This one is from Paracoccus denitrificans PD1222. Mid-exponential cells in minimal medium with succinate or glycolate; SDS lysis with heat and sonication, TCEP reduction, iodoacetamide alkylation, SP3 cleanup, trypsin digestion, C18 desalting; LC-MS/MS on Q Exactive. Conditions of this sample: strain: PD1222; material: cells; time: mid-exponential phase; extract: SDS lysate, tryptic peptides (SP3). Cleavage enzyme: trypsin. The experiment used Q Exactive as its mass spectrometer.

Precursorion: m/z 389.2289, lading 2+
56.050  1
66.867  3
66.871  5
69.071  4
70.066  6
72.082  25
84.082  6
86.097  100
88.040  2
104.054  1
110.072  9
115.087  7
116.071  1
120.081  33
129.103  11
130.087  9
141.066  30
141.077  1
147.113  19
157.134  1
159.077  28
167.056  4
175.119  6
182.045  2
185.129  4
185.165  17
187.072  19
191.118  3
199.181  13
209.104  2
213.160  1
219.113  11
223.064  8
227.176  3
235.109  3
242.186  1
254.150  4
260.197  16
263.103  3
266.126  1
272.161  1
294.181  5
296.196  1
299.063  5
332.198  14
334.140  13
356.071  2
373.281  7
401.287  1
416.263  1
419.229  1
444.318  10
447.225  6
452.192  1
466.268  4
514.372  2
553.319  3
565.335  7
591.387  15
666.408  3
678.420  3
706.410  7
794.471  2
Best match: ADFALIK (prob. 0.99)
Formula: C37H60N8O10
Error: +0.0 ppm
Matched intensity: 66%
Source protein: 3-oxoacid CoA-transferase, A subunit (Pden_5020, A1BC36)
Precursor neutral mass: 776.443 Da
Order not shown by the fragments: none
Fragment ions: 86.097 -> immonium L/I; 120.081 -> immonium F; 159.077 -> a2; 187.072 -> b2; 147.113 -> y1; 260.197 -> y2; 591.387 -> y5; 332.198 -> int FAL; 199.181 -> int LI-CO; 334.140 -> b3; 129.103 -> y1-H2O; 219.113 -> int FA; 444.318 -> y4; 130.087 -> y1-NH3; 373.281 -> y3; 706.410 -> y6; 447.225 -> int DFAL; 84.082 -> immonium K-NH3; 185.129 -> int AL; 263.103 -> int DF; 191.118 -> int FA-CO; 235.109 -> int DF-CO; 227.176 -> int LI; 88.040 -> immonium D; 242.186 -> y2-H2O; 157.134 -> int AL-CO; 296.196 -> y5++